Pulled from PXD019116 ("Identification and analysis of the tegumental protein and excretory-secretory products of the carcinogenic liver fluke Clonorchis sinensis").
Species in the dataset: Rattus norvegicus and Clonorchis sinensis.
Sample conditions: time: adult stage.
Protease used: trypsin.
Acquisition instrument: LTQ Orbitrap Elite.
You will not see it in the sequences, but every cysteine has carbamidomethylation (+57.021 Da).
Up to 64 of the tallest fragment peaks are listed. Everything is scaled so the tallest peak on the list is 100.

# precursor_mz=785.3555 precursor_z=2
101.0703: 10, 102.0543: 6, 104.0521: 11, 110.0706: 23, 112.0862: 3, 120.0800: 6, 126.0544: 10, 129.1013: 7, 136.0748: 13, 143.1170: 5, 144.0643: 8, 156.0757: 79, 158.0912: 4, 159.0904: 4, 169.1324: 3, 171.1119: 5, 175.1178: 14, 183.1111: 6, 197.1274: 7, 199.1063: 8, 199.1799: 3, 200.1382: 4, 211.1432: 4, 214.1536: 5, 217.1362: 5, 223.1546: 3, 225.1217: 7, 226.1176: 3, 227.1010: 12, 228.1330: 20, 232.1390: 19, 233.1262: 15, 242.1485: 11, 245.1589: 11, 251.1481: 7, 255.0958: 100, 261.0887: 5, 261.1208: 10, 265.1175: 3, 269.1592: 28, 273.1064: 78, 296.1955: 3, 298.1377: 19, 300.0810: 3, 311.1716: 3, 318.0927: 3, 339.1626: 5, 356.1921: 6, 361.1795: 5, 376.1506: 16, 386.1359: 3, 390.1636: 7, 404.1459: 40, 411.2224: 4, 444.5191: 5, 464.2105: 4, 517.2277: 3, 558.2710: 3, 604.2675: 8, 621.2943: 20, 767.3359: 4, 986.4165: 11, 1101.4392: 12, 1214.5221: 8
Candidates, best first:
  GGLQLDSDYPYEGR [0.99]
PTMs: none
Monoisotopic mass: 1568.7107 Da
Intensity explained: 22%
Bond coverage: 8 of 13
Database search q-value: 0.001
Measured neutral mass: 1568.696 Da
Peptide ends: one end was not made by the enzyme
Stretches of unproven order: G1-L3, S7-Y9, P10-Y11
Fragment matches: 101.0703 [Q immonium], 102.0543 [E immonium], 112.0862 [R-17 immonium], 136.0748 [Y immonium], 158.0912 [y1-17], 175.1178 [y1], 200.1382 [a3], 228.1330 [b3], 232.1390 [y2], 339.1626 [b4-17], 356.1921 [b4], 361.1795 [y3], 604.2675 [y5-17], 621.2943 [y5], 767.3359 [y6-17], 986.4165 [y8], 1101.4392 [y9], 1214.5221 [y10]